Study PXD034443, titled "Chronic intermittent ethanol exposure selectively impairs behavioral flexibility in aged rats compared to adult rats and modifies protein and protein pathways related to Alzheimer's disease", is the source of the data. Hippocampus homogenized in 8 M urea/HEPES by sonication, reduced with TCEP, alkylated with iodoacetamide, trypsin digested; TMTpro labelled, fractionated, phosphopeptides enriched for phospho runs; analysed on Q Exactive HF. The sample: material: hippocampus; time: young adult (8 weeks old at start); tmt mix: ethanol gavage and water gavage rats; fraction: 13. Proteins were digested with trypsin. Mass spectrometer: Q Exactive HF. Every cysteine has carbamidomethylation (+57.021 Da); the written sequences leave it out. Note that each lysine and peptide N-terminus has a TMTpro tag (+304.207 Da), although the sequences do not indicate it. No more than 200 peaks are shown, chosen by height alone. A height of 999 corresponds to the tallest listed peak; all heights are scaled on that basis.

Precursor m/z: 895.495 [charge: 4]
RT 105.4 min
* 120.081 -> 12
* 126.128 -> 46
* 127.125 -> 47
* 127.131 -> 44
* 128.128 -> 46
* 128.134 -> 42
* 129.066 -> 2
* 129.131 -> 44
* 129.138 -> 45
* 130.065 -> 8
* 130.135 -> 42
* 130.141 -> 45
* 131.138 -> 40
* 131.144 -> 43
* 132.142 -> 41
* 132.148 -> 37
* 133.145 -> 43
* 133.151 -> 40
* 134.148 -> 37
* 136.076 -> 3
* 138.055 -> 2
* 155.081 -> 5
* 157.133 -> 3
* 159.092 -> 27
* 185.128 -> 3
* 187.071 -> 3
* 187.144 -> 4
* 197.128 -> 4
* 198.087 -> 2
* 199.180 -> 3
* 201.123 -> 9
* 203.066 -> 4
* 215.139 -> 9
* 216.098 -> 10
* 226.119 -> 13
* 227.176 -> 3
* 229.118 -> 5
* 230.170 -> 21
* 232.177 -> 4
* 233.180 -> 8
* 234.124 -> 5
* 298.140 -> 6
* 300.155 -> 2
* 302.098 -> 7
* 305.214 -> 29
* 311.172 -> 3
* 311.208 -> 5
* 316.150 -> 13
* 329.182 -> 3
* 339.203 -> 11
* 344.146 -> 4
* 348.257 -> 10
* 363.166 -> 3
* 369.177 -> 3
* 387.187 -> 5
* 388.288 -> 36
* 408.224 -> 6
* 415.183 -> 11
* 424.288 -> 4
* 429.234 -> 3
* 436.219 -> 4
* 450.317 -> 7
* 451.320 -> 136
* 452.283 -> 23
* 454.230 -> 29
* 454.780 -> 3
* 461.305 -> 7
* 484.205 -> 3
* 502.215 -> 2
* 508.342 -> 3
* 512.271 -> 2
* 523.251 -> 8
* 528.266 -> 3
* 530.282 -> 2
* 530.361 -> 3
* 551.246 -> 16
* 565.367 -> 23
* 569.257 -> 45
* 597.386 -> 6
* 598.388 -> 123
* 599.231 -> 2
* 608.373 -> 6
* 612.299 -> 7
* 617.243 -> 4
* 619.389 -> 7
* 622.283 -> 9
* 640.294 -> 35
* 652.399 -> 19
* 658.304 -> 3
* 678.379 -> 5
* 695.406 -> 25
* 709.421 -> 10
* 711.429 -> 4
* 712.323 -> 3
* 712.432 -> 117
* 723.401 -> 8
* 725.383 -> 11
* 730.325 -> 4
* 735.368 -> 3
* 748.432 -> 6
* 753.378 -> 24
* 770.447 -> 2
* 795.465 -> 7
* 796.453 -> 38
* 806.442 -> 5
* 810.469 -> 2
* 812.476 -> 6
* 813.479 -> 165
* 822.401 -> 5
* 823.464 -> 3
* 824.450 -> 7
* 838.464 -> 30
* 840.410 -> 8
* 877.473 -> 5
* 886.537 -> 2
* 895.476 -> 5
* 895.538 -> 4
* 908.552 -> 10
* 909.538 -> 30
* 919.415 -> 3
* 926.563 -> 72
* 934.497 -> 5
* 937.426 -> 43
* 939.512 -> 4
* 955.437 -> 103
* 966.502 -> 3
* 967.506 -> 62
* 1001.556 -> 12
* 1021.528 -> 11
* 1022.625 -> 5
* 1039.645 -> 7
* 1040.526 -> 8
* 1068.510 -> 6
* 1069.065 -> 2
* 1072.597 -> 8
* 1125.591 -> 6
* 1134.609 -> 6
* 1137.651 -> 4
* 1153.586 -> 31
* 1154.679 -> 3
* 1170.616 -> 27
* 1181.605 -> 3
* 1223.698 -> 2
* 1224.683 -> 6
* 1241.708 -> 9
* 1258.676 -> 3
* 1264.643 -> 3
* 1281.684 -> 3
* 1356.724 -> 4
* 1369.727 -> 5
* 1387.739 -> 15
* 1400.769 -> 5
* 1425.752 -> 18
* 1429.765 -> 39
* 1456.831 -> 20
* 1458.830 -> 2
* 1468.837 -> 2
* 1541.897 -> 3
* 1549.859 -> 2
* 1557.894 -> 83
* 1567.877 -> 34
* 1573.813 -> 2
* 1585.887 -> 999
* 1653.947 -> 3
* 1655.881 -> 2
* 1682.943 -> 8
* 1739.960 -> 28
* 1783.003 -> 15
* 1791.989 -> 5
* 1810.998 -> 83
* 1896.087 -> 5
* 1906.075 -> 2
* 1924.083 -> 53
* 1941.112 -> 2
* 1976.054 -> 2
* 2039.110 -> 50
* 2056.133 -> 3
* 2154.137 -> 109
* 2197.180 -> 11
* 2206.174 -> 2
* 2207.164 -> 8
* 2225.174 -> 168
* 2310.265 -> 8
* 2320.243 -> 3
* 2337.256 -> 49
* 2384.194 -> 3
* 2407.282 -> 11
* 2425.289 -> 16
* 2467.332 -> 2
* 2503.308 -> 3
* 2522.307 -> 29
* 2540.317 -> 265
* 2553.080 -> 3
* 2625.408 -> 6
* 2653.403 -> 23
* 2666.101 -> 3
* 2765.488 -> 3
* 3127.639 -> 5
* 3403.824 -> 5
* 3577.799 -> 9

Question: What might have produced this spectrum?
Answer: FLSGEEWKPGALDDALSDILTNFK (prob. 99%)

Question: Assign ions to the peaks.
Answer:
y_1	451.32
y_2	598.39
y_3	712.43
y_4	813.48
y_5	926.56
y_6	1039.65
y_7	1154.68
y_8	1241.71
y_12	1655.88
b_1	452.28
b_2	565.37
b_3	652.40
b_4	709.42
b_5	838.46
b_6	967.51
b_7	1153.59
b_8	1585.89
b_9	1682.94
b_10	1739.96
b_11	1811.00
b_12	1924.08
b_13	2039.11
b_14	2154.14
b_15	2225.17
b_17	2425.29
b_18	2540.32
b_19	2653.40
y_3-NH3	695.41
y_4-H2O	795.47
y_4-NH3	796.45
y_5-H2O	908.55
y_5-NH3	909.54
y_5-H2O 2+	454.78
y_6-NH3	1022.63
y_7-NH3	1137.65
y_8-H2O	1223.70
y_8-NH3	1224.68
y_16-H2O	1976.05
b_8-H2O	1567.88
b_12-H2O	1906.08
b_14-NH3 2+	1069.07
b_15-H2O	2207.16
b_16-H2O	2320.24
b_17-H2O	2407.28
b_18-H2O	2522.31
b_21-NH3 2+	1425.75
a_1	424.29
a_5	810.47
a_6	939.51
a_7	1125.59
a_8	1557.89
a_11	1783.00
a_12	1896.09
a_15	2197.18
a_19	2625.41
internal-GA	129.07
internal-PG	155.08
internal-AL-CO	157.13
internal-AL	185.13
internal-GE	187.07
internal-LT-CO	187.14
internal-LT-H2O	197.13
internal-TN-H2O	198.09
internal-IL-CO	199.18
internal-LS	201.12
internal-SD	203.07
internal-LT	215.14
internal-TN	216.10
internal-PGA	226.12
internal-IL	227.18
internal-LD	229.12
internal-LSD-H2O	298.14
internal-ALD	300.16
internal-DDA	302.10
internal-LTN-H2O	311.17
internal-LSD	316.15
internal-LTN	329.18
internal-PGAL	339.20
internal-LDD	344.15
internal-TNF	363.17
internal-LSGE	387.19
internal-ALDD	415.18
internal-LSDI	429.23
internal-PGALD	454.23
internal-KP	530.36
internal-PGALDD	569.26
internal-WK	619.39
internal-EWK	748.43
internal-EEWK	877.47
imm. F	120.08
imm. W	159.09
cleaved tag	305.21
reporter ion	126.13
reporter ion	127.13
reporter ion	127.13
reporter ion	128.13
reporter ion	128.13
reporter ion	129.13
reporter ion	129.14
reporter ion	130.14
reporter ion	130.14
reporter ion	131.14
reporter ion	131.14
reporter ion	132.14
reporter ion	132.15
reporter ion	133.15
reporter ion	133.15
reporter ion	134.15

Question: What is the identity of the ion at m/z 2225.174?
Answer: For m/z 2225.174, the assignment is b_15: the first 15 residues (FLSGEEWKPGALDDA), charge 1+.